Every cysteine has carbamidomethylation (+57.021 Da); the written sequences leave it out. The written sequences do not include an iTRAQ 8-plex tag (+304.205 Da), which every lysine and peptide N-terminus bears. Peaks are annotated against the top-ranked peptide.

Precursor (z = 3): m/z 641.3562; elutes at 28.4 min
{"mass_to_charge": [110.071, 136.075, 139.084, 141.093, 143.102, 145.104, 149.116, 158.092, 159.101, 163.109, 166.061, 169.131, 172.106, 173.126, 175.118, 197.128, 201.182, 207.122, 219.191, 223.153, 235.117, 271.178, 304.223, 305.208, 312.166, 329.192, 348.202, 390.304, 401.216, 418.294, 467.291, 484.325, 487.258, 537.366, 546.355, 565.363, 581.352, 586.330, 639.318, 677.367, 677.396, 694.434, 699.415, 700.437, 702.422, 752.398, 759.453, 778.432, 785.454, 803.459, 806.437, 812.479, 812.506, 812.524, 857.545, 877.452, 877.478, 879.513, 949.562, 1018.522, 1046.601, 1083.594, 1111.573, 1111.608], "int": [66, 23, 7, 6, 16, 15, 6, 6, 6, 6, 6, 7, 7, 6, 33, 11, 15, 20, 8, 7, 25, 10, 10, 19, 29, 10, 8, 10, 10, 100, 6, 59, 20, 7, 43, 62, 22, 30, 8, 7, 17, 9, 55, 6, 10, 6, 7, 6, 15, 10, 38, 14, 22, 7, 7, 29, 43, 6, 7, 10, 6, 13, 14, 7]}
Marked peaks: y1 +R = 175.12, y3 +PE = 401.22, y5 +TH = 639.32, y6 +L = 752.40, b1 +L = 418.29, b2 +Y = 581.35, b3 +L = 694.43, b5 +GQ = 879.51, y1-NH3 = 158.09, a1 = 390.30, Imm-H = 110.07, Imm-Y = 136.08, whole tag = 305.21
Candidate sequences: {"LYLGQYQLTHPER": 0.99}
Mods: only the fixed ones | Chemical formula: C81[13C]7H136N23[15N]O24 | Theoretical neutral mass: 1921.0365 Da | Matched intensity: 28% | Bonds covered: 8 of 12 | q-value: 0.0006 | Protein: GDP-mannose pyrophosphorylase A (GMPPA, A0ABI7ZGH5) | Position in protein: 260-272 | Taxon: Felis catus | Precursor neutral mass: 1921.047 Da

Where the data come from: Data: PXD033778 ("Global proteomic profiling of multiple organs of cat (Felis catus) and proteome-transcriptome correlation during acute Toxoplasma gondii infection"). The sample analysed here came from Felis catus. Conditions of this sample: time: 7 days post-infection. The protease here was trypsin. Data were collected on TripleTOF 5600.